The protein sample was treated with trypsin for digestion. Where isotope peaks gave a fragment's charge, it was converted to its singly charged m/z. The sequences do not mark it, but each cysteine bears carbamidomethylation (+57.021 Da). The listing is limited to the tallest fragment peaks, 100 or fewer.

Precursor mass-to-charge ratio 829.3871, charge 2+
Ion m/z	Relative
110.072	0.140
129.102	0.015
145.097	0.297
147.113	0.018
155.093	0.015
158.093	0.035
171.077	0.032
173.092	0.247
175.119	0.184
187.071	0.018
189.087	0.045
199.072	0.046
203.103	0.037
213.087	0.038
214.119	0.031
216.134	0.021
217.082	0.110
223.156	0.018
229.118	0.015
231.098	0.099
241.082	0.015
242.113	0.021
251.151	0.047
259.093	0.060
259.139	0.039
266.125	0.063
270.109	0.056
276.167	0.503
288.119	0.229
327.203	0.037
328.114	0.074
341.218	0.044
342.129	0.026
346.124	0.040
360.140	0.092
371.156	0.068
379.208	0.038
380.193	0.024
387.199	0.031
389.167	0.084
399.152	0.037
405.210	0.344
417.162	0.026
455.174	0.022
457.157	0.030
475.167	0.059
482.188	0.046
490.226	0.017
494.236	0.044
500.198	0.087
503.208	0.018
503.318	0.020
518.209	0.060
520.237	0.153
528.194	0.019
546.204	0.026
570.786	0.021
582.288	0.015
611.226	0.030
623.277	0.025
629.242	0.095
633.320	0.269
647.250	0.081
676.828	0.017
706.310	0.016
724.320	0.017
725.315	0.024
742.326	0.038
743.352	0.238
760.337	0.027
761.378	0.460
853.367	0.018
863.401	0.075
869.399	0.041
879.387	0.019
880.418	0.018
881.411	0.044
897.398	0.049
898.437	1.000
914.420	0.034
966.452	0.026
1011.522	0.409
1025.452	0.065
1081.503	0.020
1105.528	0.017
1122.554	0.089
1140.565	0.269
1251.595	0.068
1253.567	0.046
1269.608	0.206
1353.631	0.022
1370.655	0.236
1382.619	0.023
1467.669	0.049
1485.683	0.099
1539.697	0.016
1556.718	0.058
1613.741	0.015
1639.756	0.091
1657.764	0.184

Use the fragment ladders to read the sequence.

Neutral mass 1656.760 Da (precursor m/z 829.3871, 2+).

Take water plus a proton (19.018) as the start and read the y series from the C-terminus:
y1 175.119: +156.101 = R
y2 276.167: +101.048 = T
y3 405.210: +129.043 = E
y4 520.237: +115.027 = D
y5 633.320: +113.083 = L/I
y6 761.378: +128.058 = Q
y7 898.437: +137.059 = H
y8 1011.522: +113.085 = L/I
y9 1140.565: +129.043 = E
y10 1269.608: +129.043 = E
y11 1370.655: +101.047 = T
y12 1485.683: +115.028 = D
y13 1556.718: +71.035 = A
Spacing between the final y ion and MH+: 101.05 = T

b series from the N-terminal end, starting value H+ (1.007):
b2 173.092: +172.085 = a gap, perhaps A + T
b3 288.119: +115.027 = D
b4 389.167: +101.048 = T
b5 518.209: +129.042 = E
b6 647.250: +129.041 = E
b7 760.337: +113.087 = L/I
b8 897.398: +137.061 = H
b9 1025.452: +128.054 = Q
b11 1253.567: +228.115 = a gap, perhaps D + L/I, or E + V
b12 1382.619: +129.052 = E
Gap from the last b ion to MH+ - H2O: 257.14 = a gap, perhaps E + K, or R + T

Result: TADTEELHQLDETR, 1656.759 Da (calculated). Caveat: nothing in these steps tells L from I.

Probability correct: 99%
What each peak is:
- 110.07: H immonium
- 145.10: a2
- 158.09: y1-NH3
- 173.09: b2
- 175.12: y1
- 187.07: int. AD
- 189.09: int. DT-CO
- 199.07: int. DT-H2O
- 203.10: int. TE-CO
- 213.09: int. TE-H2O
- 217.08: int. DT
- 223.16: int. LH-CO
- 229.12: int. LD
- 231.10: int. TE
- 241.08: int. EE-H2O
- 251.15: int. LH
- 259.09: int. EE
- 259.14: y2-NH3
- 266.13: int. HQ
- 270.11: b3-H2O
- 276.17: y2
- 288.12: b3
- 328.11: int. DTE-H2O
- 342.13: int. TEE-H2O
- 346.12: int. DTE
- 360.14: int. TEE
- 371.16: b4-H2O
- 379.21: int. LHQ
- 380.19: int. ELH
- 387.20: y3-H2O
- 389.17: b4
- 405.21: y3
- 417.16: int. ADTE
- 475.17: int. DTEE
- 494.24: int. HQLD
- 500.20: b5-H2O
- 503.21: y4-NH3
- 518.21: b5
- 520.24: y4
- 570.79: y9²⁺
- 629.24: b6-H2O
- 633.32: y5
- 647.25: b6
- 676.83: y11-H2O²⁺
- 742.33: b13²⁺
- 743.35: y12²⁺
- 760.34: b7
- 761.38: y6
- 869.40: a8
- 879.39: b8-H2O
- 881.41: y7-NH3
- 897.40: b8
- 898.44: y7
- 1011.52: y8
- 1025.45: b9
- 1122.55: y9-H2O
- 1140.57: y9
- 1251.60: y10-H2O
- 1253.57: b11
- 1269.61: y10
- 1353.63: y11-NH3
- 1370.66: y11
- 1382.62: b12
- 1467.67: y12-H2O
- 1485.68: y12
- 1539.70: y13-NH3
- 1556.72: y13
- 1657.76: precursor